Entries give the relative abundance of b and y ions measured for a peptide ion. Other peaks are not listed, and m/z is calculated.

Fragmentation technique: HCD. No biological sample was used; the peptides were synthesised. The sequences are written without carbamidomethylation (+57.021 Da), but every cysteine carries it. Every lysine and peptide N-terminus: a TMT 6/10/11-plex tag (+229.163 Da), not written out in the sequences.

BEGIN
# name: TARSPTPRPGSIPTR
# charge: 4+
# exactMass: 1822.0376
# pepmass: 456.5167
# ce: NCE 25
m/z, int, label
175.119, 457, y1
187.113, 143, y3 2+
279.682, 657, b3 2+
323.198, 414, b4 2+
331.218, 29, b1
364.208, 228, y7 2+
366.219, 671, b8 3+
373.219, 528, y3
393.560, 43, y11 3+
422.248, 171, b6 2+
442.259, 128, y8 2+
446.588, 171, b11 3+
484.282, 385, b12 3+
490.785, 342, y9 2+
498.283, 57, y14 3+
516.633, 57, b13 3+
548.825, 143, b8 2+
550.316, 999, b14 3+
573.336, 57, y5
589.836, 856, y11 2+
630.357, 71, y6
633.352, 485, y12 2+
727.410, 371, y7
END

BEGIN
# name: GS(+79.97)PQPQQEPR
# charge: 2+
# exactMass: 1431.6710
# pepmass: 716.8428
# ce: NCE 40
m/z, int, label
175.119, 180, y1
272.172, 999, y2
287.192, 240, b1
401.214, 30, y3
454.190, 170, b2
529.273, 60, y4
679.301, 160, b4
754.384, 270, y6
882.443, 30, y7
979.496, 799, y8
END

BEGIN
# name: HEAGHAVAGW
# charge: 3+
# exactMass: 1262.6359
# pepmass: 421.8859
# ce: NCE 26
m/z, int, label
205.097, 180, y1
248.639, 20, b2 2+
262.119, 130, y2
381.198, 729, b5 2+
416.717, 999, b6 2+
466.251, 320, b7 2+
496.272, 30, b2
501.770, 200, b8 2+
530.280, 140, b9 2+
567.309, 40, b3
624.330, 90, b4
761.389, 30, b5
832.426, 20, b6
END